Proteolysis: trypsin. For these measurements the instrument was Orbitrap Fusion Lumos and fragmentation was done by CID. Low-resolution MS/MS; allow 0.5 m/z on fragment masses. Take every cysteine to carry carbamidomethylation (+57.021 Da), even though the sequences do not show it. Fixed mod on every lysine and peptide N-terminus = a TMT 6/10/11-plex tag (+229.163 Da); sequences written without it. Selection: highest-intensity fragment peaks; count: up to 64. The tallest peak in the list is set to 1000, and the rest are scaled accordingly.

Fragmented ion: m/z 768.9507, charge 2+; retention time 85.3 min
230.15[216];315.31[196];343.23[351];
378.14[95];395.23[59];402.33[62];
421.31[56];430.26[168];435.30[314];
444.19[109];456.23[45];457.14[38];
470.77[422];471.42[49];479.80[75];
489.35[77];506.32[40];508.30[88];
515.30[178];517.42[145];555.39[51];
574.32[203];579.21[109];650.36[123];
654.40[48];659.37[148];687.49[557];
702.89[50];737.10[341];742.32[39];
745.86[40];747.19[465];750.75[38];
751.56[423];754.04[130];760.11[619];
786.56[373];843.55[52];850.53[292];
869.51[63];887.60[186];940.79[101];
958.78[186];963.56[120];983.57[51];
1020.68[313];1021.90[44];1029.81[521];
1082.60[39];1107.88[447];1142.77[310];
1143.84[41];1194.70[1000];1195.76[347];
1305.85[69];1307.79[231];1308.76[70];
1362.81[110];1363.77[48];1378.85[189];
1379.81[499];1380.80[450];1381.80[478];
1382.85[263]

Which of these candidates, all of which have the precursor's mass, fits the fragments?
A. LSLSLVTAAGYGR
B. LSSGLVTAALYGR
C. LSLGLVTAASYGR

Candidate B.

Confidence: high
Peak labels: y3 395.23; y4 508.30; y5 579.21; y6 650.36; y7 751.56; y8 850.53; y9 963.56; y10 1020.68; y12 1194.70; b1 343.23; b2 430.26; b3 517.42; b4 574.32; b5 687.49; b6 786.56; b7 887.60; b8 958.78; b9 1029.81; b10 1142.77; b11 1305.85; b12 1362.81; b7-H2O 869.51; a1 315.31; a2 402.33; a3 489.35; parent-H2O(2+) 760.11; b10 isotope 1143.84; y12 isotope 1195.76; b12 isotope 1363.77